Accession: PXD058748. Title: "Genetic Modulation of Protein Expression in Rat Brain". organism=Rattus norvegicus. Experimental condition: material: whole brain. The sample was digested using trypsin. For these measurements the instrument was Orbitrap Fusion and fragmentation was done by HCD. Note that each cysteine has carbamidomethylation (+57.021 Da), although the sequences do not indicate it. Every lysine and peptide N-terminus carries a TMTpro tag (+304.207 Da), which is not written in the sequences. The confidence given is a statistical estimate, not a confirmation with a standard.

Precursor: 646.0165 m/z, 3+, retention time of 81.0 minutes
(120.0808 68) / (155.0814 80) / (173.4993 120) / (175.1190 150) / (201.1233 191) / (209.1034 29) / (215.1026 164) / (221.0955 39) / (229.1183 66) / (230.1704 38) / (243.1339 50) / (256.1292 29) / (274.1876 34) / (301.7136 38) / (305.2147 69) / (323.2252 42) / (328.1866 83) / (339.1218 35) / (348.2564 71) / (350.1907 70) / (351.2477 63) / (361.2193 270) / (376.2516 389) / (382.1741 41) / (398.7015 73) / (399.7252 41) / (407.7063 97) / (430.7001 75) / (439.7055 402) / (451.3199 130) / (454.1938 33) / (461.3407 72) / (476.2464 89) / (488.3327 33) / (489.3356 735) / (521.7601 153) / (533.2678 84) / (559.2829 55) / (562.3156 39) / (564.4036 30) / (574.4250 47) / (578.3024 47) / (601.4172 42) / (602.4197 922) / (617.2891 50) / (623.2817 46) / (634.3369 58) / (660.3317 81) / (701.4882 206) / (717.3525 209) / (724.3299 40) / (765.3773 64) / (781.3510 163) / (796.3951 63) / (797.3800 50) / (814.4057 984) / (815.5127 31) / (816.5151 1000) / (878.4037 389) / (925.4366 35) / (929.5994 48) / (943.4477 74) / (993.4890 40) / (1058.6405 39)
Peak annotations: 155.08 int(PG), 175.12 y1, 201.12 int(DL-CO), 215.10 int(VD), 229.12 int(DL), 243.13 int(LE), 256.13 int(PGT), 274.19 y2, 305.21 tag ion, 328.19 int(LVD), 348.26 a1, 361.22 y3, 376.25 b1, 382.17 y7-H2O++, 407.71 y8-CH4SO++, 430.70 y8-H2O++, 439.71 y8++, 461.34 a2, 476.25 y4, 489.34 b2, 559.28 y5-CH4SO, 574.43 a3, 602.42 b3, 623.28 y5, 660.33 y6-CH4SO, 701.49 b4, 717.35 y7-CH4SO, 724.33 y6, 781.35 y7, 814.41 y8-CH4SO, 816.52 b5, 878.40 y8, 929.60 b6, 943.45 y9-CH4SO, 1058.64 b7
Best match: AILVDLEPGTM(ox)DSVR
Estimated probability: 99%
Modifications: oxidation on M11; Elemental formula: C77[13C]7H143N19[15N]2O28S; Calculated mass: 1935.0308 Da; Matched intensity: 82%; Cleavages seen: 14 of 14; Measured neutral mass: 1935.028 Da